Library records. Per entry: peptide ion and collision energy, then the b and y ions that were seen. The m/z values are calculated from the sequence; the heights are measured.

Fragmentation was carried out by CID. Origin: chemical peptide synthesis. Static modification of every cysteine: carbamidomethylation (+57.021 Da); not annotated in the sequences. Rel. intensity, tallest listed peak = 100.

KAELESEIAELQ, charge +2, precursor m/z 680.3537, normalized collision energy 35
200.14 [1] (b2)
260.16 [28] (y2)
329.18 [3] (b3)
389.20 [7] (y3)
394.20 [1] (b7(2+))
442.27 [8] (b4)
450.74 [1] (b8(2+))
460.24 [20] (y4)
486.26 [5] (b9(2+))
550.78 [28] (b10(2+))
571.31 [17] (b5)
573.32 [13] (y5)
607.32 [39] (b11(2+))
658.34 [8] (b6)
702.37 [3] (y6)
787.38 [16] (b7)
789.40 [11] (y7)
900.47 [45] (b8)
918.44 [4] (y8)
971.50 [39] (b9)
1031.53 [3] (y9)
1100.55 [87] (b10)
1160.57 [1] (y10)
1213.63 [100] (b11)
1231.61 [1] (y11)

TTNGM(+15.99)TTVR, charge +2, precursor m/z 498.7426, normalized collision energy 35
175.12 [15] (y1)
203.10 [23] (b2)
274.19 [5] (y2)
312.16 [1] (y5(2+))
317.15 [2] (b3)
340.67 [1] (y6(2+))
374.17 [3] (b4)
375.24 [8] (y3)
397.69 [35] (y7(2+))
448.22 [10] (y8(2+))
476.28 [20] (y4)
521.20 [3] (b5)
622.25 [3] (b6)
623.32 [7] (y5)
680.34 [30] (y6)
723.30 [1] (b7)
794.38 [100] (y7)
822.37 [2] (b8)
895.43 [1] (y8)

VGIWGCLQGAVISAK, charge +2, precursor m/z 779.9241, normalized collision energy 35
218.15 [1] (y2)
270.18 [2] (b3)
305.18 [19] (y3)
323.20 [1] (y7(2+))
387.23 [1] (y8(2+))
418.27 [16] (y4)
443.77 [1] (y9(2+))
456.26 [11] (b4)
513.28 [7] (b5)
517.33 [15] (y5)
523.79 [1] (y10(2+))
552.30 [1] (y11(2+))
588.37 [6] (y6)
645.34 [100] (y12(2+))
645.39 [100] (y7)
673.31 [5] (b6)
701.88 [12] (y13(2+))
730.39 [3] (y14(2+))
773.45 [4] (y8)
786.40 [2] (b7)
886.54 [19] (y9)
914.46 [14] (b8)
971.48 [3] (b9)
1042.51 [10] (b10)
1046.57 [22] (y10)
1103.59 [64] (y11)
1141.58 [16] (b11)
1254.67 [22] (b12)
1289.67 [13] (y12)
1341.70 [3] (b13)
1402.75 [1] (y13)
1412.74 [2] (b14)
1459.77 [1] (y14)

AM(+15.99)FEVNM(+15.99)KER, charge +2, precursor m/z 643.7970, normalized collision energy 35
219.08 [19] (b2)
304.16 [21] (y2)
366.15 [11] (b3)
396.71 [7] (y6(2+))
432.26 [19] (y3)
461.23 [7] (y7(2+))
495.19 [22] (b4)
534.76 [100] (y8(2+))
579.29 [18] (y4)
594.26 [37] (b5)
608.28 [37] (y9(2+))
693.33 [66] (y5)
708.30 [3] (b6)
792.40 [58] (y6)
855.34 [8] (b7)
921.45 [37] (y7)
983.43 [7] (b8)
1068.51 [71] (y8)
1112.48 [17] (b9)

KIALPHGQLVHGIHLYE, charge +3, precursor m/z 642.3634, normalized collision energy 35
242.19 [2] (b2)
262.18 [1] (b5(2+))
281.14 [1] (y4(2+))
311.12 [20] (y2)
313.22 [2] (b3)
359.22 [1] (b7(2+))
366.19 [1] (y6(2+))
423.25 [4] (b8(2+))
424.21 [5] (y3)
426.31 [9] (b4)
434.72 [3] (y7(2+))
479.80 [6] (b9(2+))
484.25 [3] (y8(2+))
523.36 [2] (b5)
529.33 [18] (b10(2+))
540.80 [2] (y9(2+))
561.27 [11] (y4)
597.86 [11] (b11(2+))
626.37 [13] (b12(2+))
633.34 [26] (y11(2+))
660.42 [5] (b6)
674.35 [5] (y5)
682.91 [18] (b13(2+))
701.86 [6] (y12(2+))
717.44 [3] (b7)
731.37 [9] (y6)
750.39 [58] (y13(2+))
751.44 [62] (b14(2+))
806.93 [6] (y14(2+))
807.98 [94] (b15(2+))
842.45 [88] (y15(2+))
845.50 [2] (b8)
868.43 [14] (y7)
889.51 [17] (b16(2+))
898.99 [100] (y16(2+))
958.58 [2] (b9)
967.50 [5] (y8)
1057.65 [4] (b10)
1080.58 [3] (y9)
1194.71 [1] (b11)
1208.64 [1] (y10)
1251.73 [1] (b12)
1265.66 [2] (y11)
1364.82 [1] (b13)
1402.72 [1] (y12)
1499.78 [1] (y13)
1501.88 [1] (b14)

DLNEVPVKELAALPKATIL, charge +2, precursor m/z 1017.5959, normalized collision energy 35
343.16 [12] (b3)
346.23 [1] (y3)
417.27 [1] (y4)
449.29 [1] (y9(2+))
472.20 [34] (b4)
545.37 [4] (y5)
569.31 [1] (b10(2+))
570.36 [1] (y11(2+))
571.27 [23] (b5)
604.83 [1] (b11(2+))
634.40 [1] (y12(2+))
640.35 [4] (b12(2+))
642.42 [94] (y6)
668.33 [2] (b6)
683.94 [1] (y13(2+))
732.46 [17] (y14(2+))
745.42 [1] (b14(2+))
755.50 [30] (y7)
767.39 [9] (b7)
782.00 [14] (y15(2+))
809.46 [3] (b15(2+))
826.54 [15] (y8)
844.98 [30] (b16(2+))
846.52 [8] (y16(2+))
895.49 [26] (b8)
895.51 [26] (b17(2+))
897.58 [14] (y9)
903.54 [12] (y17(2+))
952.05 [29] (b18(2+))
960.08 [40] (y18(2+))
1010.66 [2] (y10)
1024.53 [3] (b9)
1137.61 [16] (b10)
1139.70 [12] (y11)
1208.65 [16] (b11)
1267.80 [10] (y12)
1279.69 [25] (b12)
1366.87 [2] (y13)
1392.77 [100] (b13)
1463.92 [93] (y14)
1489.83 [2] (b14)
1562.99 [6] (y15)
1617.92 [3] (b15)
1688.96 [1] (b16)
1692.03 [1] (y16)
1790.01 [1] (b17)
1806.07 [1] (y17)